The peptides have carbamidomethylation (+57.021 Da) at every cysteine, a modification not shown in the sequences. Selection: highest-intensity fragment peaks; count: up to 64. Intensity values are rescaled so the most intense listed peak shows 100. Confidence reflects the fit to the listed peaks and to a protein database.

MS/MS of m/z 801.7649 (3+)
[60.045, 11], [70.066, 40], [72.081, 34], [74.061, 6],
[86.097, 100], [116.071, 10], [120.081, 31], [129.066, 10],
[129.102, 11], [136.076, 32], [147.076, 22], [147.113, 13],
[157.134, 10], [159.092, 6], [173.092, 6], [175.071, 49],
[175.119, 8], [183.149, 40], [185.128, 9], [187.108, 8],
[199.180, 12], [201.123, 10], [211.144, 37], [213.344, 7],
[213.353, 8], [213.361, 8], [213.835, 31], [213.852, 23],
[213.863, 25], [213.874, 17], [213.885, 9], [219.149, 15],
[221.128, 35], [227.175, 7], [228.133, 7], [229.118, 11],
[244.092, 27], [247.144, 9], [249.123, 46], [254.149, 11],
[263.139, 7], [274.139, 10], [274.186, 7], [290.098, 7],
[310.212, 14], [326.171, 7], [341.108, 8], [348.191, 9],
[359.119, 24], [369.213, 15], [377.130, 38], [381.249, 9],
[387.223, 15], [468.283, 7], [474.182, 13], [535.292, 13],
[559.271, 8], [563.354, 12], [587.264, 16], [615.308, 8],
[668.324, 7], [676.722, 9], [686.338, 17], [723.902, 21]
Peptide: SSSDPIVASIPISIDTYRPSVAK (good)
Modifications: none; Elemental formula: C106H175N27O36; Theoretical neutral mass: 2402.2693 Da; Explained intensity: 60%; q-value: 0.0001
Fragment annotation:
[60.045, 11] a1, [70.066, 40] imm. P, [72.081, 34] imm. V, [74.061, 6] y1++,
[86.097, 100] imm. L/I, [116.071, 10] n/a, [120.081, 31] n/a, [129.066, 10] n/a,
[129.102, 11] y1-H2O, [136.076, 32] imm. Y, [147.076, 22] a2, [147.113, 13] y1,
[157.134, 10] n/a, [159.092, 6] n/a, [173.092, 6] n/a, [175.071, 49] b2,
[175.119, 8] n/a, [183.149, 40] int. PI-CO, [185.128, 9] n/a, [187.108, 8] int. SV,
[199.180, 12] n/a, [201.123, 10] y2-NH3, [211.144, 37] int. PI, [213.344, 7] n/a,
[213.353, 8] n/a, [213.361, 8] n/a, [213.835, 31] n/a, [213.852, 23] n/a,
[213.863, 25] n/a, [213.874, 17] n/a, [213.885, 9] n/a, [219.149, 15] n/a,
[221.128, 35] n/a, [227.175, 7] n/a, [228.133, 7] n/a, [229.118, 11] int. ID,
[244.092, 27] b3-H2O, [247.144, 9] n/a, [249.123, 46] n/a, [254.149, 11] n/a,
[263.139, 7] n/a, [274.139, 10] n/a, [274.186, 7] n/a, [290.098, 7] int. SSD,
[310.212, 14] int. PIV, [326.171, 7] int. DPI, [341.108, 8] n/a, [348.191, 9] n/a,
[359.119, 24] b4-H2O, [369.213, 15] int. ASIP, [377.130, 38] b4, [381.249, 9] int. PIVA,
[387.223, 15] y4-NH3, [468.283, 7] int. PIVAS, [474.182, 13] b5, [535.292, 13] n/a,
[559.271, 8] a6, [563.354, 12] n/a, [587.264, 16] b6, [615.308, 8] n/a,
[668.324, 7] b7-H2O, [676.722, 9] n/a, [686.338, 17] b7, [723.902, 21] y13++

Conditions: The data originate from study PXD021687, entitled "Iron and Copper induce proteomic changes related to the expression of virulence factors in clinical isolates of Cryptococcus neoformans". The sample was prepared from Cryptococcus neoformans VNI. The study asks how combined iron and copper exposure changes the cytoplasmic proteome of two clinical isolates of Cryptococcus neoformans var. grubii VNI with high and low pathogenicity. Each isolate was grown in minimal medium with or without 50 µM iron plus 500 µM copper, in four biological replicates, and the conditions were compared by label-free quantitative proteomics. Sample conditions: strain: clinical isolate 2807 (VNI); material: cytoplasmic protein extract of yeast cells; medium: minimal medium. The protein sample was treated with trypsin for digestion. Instrument for these spectra: Q Exactive HF.